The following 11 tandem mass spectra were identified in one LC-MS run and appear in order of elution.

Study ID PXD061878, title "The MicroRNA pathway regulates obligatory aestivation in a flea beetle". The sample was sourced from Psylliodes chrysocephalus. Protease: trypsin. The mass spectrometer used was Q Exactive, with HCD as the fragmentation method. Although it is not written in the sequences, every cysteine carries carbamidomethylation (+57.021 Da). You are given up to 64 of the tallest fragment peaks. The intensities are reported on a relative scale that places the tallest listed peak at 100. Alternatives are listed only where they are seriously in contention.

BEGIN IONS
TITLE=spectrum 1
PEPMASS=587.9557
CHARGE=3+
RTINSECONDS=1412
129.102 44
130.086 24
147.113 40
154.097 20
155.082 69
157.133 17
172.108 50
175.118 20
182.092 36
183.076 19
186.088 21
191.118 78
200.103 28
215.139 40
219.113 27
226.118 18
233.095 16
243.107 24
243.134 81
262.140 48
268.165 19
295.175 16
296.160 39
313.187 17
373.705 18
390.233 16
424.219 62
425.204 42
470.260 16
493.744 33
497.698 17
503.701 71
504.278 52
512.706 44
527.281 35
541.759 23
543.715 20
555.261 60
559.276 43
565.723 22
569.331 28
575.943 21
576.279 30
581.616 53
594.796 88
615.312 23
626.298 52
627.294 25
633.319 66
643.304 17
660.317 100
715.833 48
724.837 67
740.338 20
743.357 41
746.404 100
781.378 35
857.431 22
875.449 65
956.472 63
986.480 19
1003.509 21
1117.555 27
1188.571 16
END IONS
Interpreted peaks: 147.113 y_1, 262.140 y_2, 390.233 y_3, 504.278 y_4, 633.319 y_5, 746.404 y_6, 373.705 y_6^2+, 875.449 y_7, 1003.509 y_8, 1117.555 y_9, 559.276 y_9^2+, 594.796 y_10^2+, 660.317 y_11^2+, 724.837 y_12^2+, 781.378 y_13^2+, 200.103 b_2, 313.187 b_3, 129.102 y_1-18, 130.086 y_1-17, 615.312 y_5-18, 857.431 y_7-18, 986.480 y_8-17, 493.744 y_8-17^2+, 715.833 y_12-18^2+, 182.092 b_2-18, 183.076 b_2-17, 295.175 b_3-18, 296.160 b_3-17, 424.219 b_4-18, 425.204 b_4-17, 555.261 b_5-18, 626.298 b_6-18, 740.338 b_7-18, 172.108 a_2, 581.616 p-18^3+, 186.088 int. AN, 215.139 int. LE-28, 243.107 int. NQ, 243.134 int. LE
Matches:
#1 QALEMANQELENKDK via the M+1 peak, probability 99%
Measured neutral mass: 1760.845 Da (M+1 peak)

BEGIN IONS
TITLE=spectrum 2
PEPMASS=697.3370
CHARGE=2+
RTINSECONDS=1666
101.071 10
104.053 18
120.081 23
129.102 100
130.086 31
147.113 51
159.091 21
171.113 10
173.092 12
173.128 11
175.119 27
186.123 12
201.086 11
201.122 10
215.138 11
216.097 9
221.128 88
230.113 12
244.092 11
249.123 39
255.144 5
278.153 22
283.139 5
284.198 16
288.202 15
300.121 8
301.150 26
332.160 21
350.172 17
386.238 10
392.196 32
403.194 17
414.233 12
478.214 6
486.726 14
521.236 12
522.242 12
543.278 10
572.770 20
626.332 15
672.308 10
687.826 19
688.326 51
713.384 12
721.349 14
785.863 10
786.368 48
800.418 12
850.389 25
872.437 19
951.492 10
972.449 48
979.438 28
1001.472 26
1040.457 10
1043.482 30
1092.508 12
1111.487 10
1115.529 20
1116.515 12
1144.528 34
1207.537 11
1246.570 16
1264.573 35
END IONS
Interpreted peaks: 147.113 y_1, 278.153 y_2, 392.196 y_3, 521.236 y_4, 721.349 y_6, 850.389 y_7, 979.438 y_8, 1092.508 y_9, 1207.537 y_10, 1264.573 y_11, 186.123 b_2, 301.150 b_3, 414.233 b_4, 543.278 b_5, 672.308 b_6, 872.437 b_8, 1001.472 b_9, 1115.529 b_10, 1246.570 b_11, 129.102 y_1-18, 130.086 y_1-17, 283.139 b_3-18, 386.238 a_4, 687.826 p-18^2+, 688.326 p-17^2+, 104.053 immonium M, 522.242 y_4 13C
Matches:
#1 KGDIEESLENMK via the M+1 peak, probability 99%
Measured neutral mass: 1392.659 Da (M+1 peak)

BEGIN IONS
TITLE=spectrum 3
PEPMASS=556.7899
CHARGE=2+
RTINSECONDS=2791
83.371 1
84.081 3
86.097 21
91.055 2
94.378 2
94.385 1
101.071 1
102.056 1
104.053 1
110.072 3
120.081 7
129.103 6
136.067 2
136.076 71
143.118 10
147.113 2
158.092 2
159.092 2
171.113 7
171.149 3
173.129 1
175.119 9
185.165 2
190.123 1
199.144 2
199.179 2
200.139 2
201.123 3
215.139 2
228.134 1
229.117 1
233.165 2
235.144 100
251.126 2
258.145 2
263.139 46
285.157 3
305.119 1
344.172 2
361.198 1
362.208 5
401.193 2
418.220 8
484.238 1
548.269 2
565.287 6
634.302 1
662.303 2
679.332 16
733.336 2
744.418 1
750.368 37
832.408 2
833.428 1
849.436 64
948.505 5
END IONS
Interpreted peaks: 175.119 y_1, 361.198 y_2, 418.220 y_3, 565.287 y_4, 679.332 y_5, 750.368 y_6, 849.436 y_7, 948.505 y_8, 263.139 b_2, 362.208 b_3, 158.092 y_1-17, 344.172 y_2-17, 401.193 y_3-17, 662.303 y_5-17, 733.336 y_6-17, 832.408 y_7-17, 235.144 a_2, 143.118 int. VA-28, 171.113 int. VA, 171.149 int. VV-28, 199.144 int. VV, 285.157 int. VAN, 120.081 immonium F, 136.076 immonium Y, 159.092 immonium W
Matches:
#1 YVVANFGWR via the M+1 peak, probability 99%
Measured neutral mass: 1111.565 Da (M+1 peak)

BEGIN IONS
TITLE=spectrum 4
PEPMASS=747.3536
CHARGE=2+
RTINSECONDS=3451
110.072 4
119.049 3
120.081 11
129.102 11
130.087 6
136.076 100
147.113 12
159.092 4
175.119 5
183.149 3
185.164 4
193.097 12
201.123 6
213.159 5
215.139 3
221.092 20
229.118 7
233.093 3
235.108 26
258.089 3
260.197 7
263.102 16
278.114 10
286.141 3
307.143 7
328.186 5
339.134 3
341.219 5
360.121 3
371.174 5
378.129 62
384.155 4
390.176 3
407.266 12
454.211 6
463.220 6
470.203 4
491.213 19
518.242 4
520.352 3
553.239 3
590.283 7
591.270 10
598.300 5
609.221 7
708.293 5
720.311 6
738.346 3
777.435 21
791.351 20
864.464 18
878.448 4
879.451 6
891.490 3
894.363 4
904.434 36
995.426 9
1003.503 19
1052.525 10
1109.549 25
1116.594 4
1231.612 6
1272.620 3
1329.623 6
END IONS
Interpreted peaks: 147.113 y_1, 260.197 y_2, 407.266 y_3, 520.352 y_4, 777.435 y_6, 864.464 y_7, 1052.525 y_9, 1109.549 y_10, 1272.620 y_11, 1329.623 y_12, 221.092 b_2, 384.155 b_3, 129.102 y_1-18, 130.087 y_1-17, 193.097 a_2, 258.089 int. PC, 278.114 int. GYG, 371.174 int. PCI, 518.242 int. PCIF, 120.081 immonium F, 136.076 immonium Y
Matches:
#1 YGYGGMSPCIFLK via the M+1 peak, probability 99%
Measured neutral mass: 1492.693 Da (M+1 peak)

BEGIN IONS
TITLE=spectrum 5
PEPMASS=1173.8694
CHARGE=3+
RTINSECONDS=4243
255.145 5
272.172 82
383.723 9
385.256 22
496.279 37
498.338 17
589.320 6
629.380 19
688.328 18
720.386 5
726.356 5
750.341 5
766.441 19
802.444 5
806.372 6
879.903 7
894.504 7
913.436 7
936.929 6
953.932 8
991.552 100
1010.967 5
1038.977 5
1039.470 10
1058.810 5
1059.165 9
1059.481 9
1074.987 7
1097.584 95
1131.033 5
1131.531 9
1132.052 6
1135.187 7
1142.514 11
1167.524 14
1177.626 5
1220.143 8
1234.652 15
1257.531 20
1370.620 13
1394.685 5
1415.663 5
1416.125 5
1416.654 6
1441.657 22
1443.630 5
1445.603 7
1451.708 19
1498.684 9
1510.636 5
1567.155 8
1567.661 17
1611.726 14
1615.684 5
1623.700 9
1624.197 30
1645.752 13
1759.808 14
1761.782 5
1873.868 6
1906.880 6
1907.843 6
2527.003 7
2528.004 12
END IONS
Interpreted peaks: 272.172 y_2, 385.256 y_3, 498.338 y_4, 629.380 y_5, 766.441 y_6, 383.723 y_6^2+, 894.504 y_7, 991.552 y_8, 496.279 y_8^2+, 1177.626 y_9, 589.320 y_9^2+, 1234.652 y_10, 1394.685 y_11, 1451.708 y_12, 726.356 y_12^2+, 1611.726 y_13, 806.372 y_13^2+, 879.903 y_14^2+, 936.929 y_15^2+, 1038.977 y_17^2+, 1131.033 y_19^2+, 688.328 b_6, 913.436 b_8, 1142.514 b_11, 1257.531 b_12, 1370.620 b_13, 1441.657 b_14, 1498.684 b_15, 1645.752 b_16, 1759.808 b_17, 1906.880 b_18, 953.932 b_18^2+, 1510.636 b_27^2+, 1567.155 b_28^2+, 1623.700 b_29^2+, 255.145 y_2-17, 1167.524 p-17^3+, 720.386 int. PQHMLI, 1039.470 y_17^2+ 13C, 1131.531 y_19^2+ 13C, 1567.661 b_28^2+ 13C, 1624.197 b_29^2+ 13C
Matches:
#1 DLDTSRPQGGDDLAGFNFCGCGWPQHMLIPR via the M+2 peak, probability 95%
Measured neutral mass: 3518.586 Da (M+2 peak)

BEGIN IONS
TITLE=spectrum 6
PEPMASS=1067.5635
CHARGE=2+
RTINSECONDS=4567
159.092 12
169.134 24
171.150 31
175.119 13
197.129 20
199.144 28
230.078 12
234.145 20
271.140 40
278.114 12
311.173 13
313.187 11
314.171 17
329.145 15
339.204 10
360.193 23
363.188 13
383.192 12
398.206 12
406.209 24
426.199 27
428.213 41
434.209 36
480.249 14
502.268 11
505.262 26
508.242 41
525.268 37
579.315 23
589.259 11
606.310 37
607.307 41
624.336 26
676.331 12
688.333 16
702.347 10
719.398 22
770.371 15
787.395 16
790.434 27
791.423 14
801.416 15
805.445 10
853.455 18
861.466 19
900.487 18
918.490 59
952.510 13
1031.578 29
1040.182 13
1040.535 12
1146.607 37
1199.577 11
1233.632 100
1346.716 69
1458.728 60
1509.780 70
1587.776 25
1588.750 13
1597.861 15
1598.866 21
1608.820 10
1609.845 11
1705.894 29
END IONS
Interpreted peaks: 234.145 y_2, 363.188 y_3, 505.262 y_5, 606.310 y_6, 719.398 y_7, 790.434 y_8, 861.466 y_9, 918.490 y_10, 1031.578 y_11, 1146.607 y_12, 1233.632 y_13, 1346.716 y_14, 1509.780 y_15, 1705.894 y_17, 853.455 y_17^2+, 199.144 b_2, 314.171 b_3, 428.213 b_4, 525.268 b_5, 624.336 b_6, 787.395 b_7, 900.487 b_8, 508.242 b_5-17, 607.307 b_6-17, 770.371 b_7-17, 171.150 a_2, 169.134 int. PV-28, 197.129 int. PV, 230.078 int. DN, 311.173 int. NPV, 313.187 int. LGAA, 329.145 int. VDN, 360.193 int. PVY, 426.199 int. VDNP
Matches:
#1 VVDNPVYLSDLGAALTAAESK via the M+1 peak, probability 99%
Measured neutral mass: 2133.112 Da (M+1 peak)

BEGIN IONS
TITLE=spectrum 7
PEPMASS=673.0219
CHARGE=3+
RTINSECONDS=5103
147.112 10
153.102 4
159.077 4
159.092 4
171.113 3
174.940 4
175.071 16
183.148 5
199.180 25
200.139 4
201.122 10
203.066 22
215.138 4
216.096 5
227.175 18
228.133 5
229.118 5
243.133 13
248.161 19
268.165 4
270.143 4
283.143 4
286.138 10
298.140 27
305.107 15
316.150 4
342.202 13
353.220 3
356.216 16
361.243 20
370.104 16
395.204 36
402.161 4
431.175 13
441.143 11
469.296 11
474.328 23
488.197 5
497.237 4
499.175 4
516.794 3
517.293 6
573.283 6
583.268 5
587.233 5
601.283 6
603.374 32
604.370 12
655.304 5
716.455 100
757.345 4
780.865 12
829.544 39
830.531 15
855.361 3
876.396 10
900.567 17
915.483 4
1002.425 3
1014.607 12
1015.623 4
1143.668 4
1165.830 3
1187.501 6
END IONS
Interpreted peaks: 147.112 y_1, 248.161 y_2, 361.243 y_3, 474.328 y_4, 603.374 y_5, 716.455 y_6, 829.544 y_7, 900.567 y_8, 1014.607 y_9, 1143.668 y_10, 203.066 b_2, 316.150 b_3, 431.175 b_4, 488.197 b_5, 601.283 b_6, 1002.425 b_10, 1187.501 b_12, 298.140 b_3-18, 583.268 b_6-18, 175.071 a_2, 573.283 a_6, 159.077 int. GT, 171.113 int. GL, 199.180 int. II-28, 201.122 int. SL, 215.138 int. LT, 216.096 int. TN, 227.175 int. II, 228.133 int. GLG, 229.118 int. LD, 243.133 int. IE, 286.138 int. LDG, 356.216 int. IIE, 402.161 int. GTNE
Matches:
#1 DSLDGLGTNENAIIEILTK via the M+1 peak, probability 99%
Measured neutral mass: 2016.044 Da (M+1 peak)

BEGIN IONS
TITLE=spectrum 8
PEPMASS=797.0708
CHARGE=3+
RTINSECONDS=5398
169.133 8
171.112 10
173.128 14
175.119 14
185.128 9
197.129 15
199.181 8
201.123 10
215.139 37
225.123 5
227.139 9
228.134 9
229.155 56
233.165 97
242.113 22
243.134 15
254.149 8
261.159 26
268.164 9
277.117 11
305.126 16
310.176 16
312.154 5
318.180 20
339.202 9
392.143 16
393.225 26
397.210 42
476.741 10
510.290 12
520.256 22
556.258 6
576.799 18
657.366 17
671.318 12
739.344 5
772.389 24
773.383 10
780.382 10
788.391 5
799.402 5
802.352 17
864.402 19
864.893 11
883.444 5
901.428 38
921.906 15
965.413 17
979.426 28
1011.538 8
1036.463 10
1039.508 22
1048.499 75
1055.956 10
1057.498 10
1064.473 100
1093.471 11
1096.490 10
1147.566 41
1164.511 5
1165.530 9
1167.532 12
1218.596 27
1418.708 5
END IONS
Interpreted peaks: 310.176 y_2, 397.210 y_3, 510.290 y_4, 657.366 y_5, 772.389 y_6, 901.428 y_7, 1048.499 y_8, 1147.566 y_9, 1218.596 y_10, 1418.708 y_12, 243.134 b_2, 1057.498 b_11, 225.123 b_2-18, 312.154 b_3-18, 780.382 b_8-18, 1039.508 b_11-18, 215.139 a_2, 254.149 int. GPV, 318.180 int. AVF, 392.143 int. FED
Matches:
#1 EISTNGPVTASLAVFEDFLSYK via the M+1 peak, probability 98%
Measured neutral mass: 2388.191 Da (M+1 peak)

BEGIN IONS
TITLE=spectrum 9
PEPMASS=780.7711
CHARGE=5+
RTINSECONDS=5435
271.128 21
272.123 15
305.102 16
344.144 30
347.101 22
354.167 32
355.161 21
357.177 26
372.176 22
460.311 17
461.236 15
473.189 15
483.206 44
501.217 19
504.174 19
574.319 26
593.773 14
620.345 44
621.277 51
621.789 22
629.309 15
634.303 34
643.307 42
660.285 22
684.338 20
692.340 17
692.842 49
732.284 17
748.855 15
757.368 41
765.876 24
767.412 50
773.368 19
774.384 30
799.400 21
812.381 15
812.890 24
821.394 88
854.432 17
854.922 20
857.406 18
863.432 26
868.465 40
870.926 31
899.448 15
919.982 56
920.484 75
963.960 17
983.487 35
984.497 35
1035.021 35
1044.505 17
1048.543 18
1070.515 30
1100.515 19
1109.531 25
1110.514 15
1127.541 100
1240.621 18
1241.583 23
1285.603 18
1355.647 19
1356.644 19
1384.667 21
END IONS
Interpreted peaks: 460.311 y_4, 620.345 y_5, 767.412 y_6, 868.465 y_7, 983.487 y_8, 1070.515 y_9, 1127.541 y_10, 1240.621 y_11, 1355.647 y_12, 1356.644 y_24^2+, 593.773 b_10^2+, 1285.603 b_11, 643.307 b_11^2+, 1384.667 b_12, 692.842 b_12^2+, 757.368 b_13^2+, 821.394 b_14^2+, 870.926 b_15^2+, 899.448 b_16^2+, 963.960 b_17^2+, 1109.531 y_10-18, 1110.514 y_10-17, 634.303 b_11-18^2+, 684.338 b_12-17^2+, 748.855 b_13-17^2+, 812.381 b_14-18^2+, 812.890 b_14-17^2+, 344.144 int. VED, 347.101 int. GEC, 357.177 int. IEN, 473.189 int. EDID, 504.174 int. CVED, 984.497 y_8 13C
Matches:
#1 CPDIENKIESVVEQVGECVEDIDLGSDTFCSLIK via the M+2 peak, probability 99%
Measured neutral mass: 3898.819 Da (M+2 peak)

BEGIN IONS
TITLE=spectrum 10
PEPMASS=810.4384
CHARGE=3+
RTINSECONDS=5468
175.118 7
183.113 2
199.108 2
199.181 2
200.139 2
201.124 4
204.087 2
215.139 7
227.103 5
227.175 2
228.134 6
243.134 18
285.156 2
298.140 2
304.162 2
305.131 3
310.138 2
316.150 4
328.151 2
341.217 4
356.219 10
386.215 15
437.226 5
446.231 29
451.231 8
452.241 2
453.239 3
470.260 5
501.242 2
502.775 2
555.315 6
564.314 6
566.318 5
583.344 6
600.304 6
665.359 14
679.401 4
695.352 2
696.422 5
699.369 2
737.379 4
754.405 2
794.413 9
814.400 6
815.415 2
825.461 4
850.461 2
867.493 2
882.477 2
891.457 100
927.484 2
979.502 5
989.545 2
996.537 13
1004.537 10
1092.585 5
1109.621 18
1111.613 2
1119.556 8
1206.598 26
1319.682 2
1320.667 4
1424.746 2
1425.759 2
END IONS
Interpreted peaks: 175.118 y_1, 304.162 y_2, 451.231 y_3, 564.314 y_4, 665.359 y_5, 794.413 y_6, 891.457 y_7, 446.231 y_7^2+, 1004.537 y_8, 502.775 y_8^2+, 1119.556 y_9, 1206.598 y_10, 1319.682 y_11, 243.134 b_2, 356.219 b_3, 583.344 b_5, 696.422 b_6, 825.461 b_7, 882.477 b_8, 996.537 b_9, 1109.621 b_10, 1424.746 b_13, 437.226 y_7-18^2+, 566.318 b_5-17, 679.401 b_6-17, 979.502 b_9-17, 1092.585 b_10-17, 215.139 a_2, 183.113 int. LS-18, 199.108 int. PE-28, 199.181 int. LL-28, 200.139 int. LN-28, 201.124 int. LS, 227.103 int. PE, 227.175 int. LL, 228.134 int. LN, 285.156 int. GNL, 298.140 int. LSD-18, 310.138 int. PET-18, 316.150 int. LSD, 328.151 int. PET, 341.217 int. LLN, 470.260 int. ELLN, 1425.759 b_13 13C
Matches:
#1 LELLNLEGNLLSDLPETIFER via the M+1 peak, probability 98%
Measured neutral mass: 2428.293 Da (M+1 peak)

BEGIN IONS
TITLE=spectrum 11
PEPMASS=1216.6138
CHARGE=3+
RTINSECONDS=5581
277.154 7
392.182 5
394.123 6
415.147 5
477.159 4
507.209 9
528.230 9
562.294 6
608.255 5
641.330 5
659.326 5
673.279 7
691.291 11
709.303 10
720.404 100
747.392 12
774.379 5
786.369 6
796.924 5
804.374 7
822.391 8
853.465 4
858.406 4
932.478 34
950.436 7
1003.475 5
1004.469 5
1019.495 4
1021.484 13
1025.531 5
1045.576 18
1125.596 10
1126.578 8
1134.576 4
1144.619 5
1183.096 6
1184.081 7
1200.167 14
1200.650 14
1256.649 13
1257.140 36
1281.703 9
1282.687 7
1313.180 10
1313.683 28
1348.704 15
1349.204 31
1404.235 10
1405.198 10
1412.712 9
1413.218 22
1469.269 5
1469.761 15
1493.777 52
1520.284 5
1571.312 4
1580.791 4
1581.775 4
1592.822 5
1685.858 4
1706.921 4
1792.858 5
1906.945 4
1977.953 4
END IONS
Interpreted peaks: 720.404 y_6, 932.478 y_8, 1045.576 y_9, 1144.619 y_10, 1281.703 y_11, 1493.777 y_13, 747.392 y_13^2+, 1592.822 y_14, 796.924 y_14^2+, 853.465 y_15^2+, 1025.531 y_18^2+, 1125.596 y_20^2+, 1183.096 y_21^2+, 1256.649 y_22^2+, 1313.180 y_23^2+, 1348.704 y_24^2+, 1412.712 y_25^2+, 1469.269 y_26^2+, 277.154 b_2, 392.182 b_3, 507.209 b_4, 608.255 b_5, 709.303 b_6, 822.391 b_7, 950.436 b_8, 1021.484 b_9, 1134.576 b_10, 1404.235 y_25-17^2+, 691.291 b_6-18, 804.374 b_7-18, 1003.475 b_9-18, 1004.469 b_9-17, 394.123 int. YDD, 562.294 int. PDHVL, 1257.140 y_22^2+ 13C, 1313.683 y_23^2+ 13C, 1349.204 y_24^2+ 13C, 1413.218 y_25^2+ 13C, 1469.761 y_26^2+ 13C
Matches:
#1 LYDDTTLQAIFDSLNTELVPDHVLPDPSITFR via the M+2 peak, probability 95%
Measured neutral mass: 3646.820 Da (M+2 peak)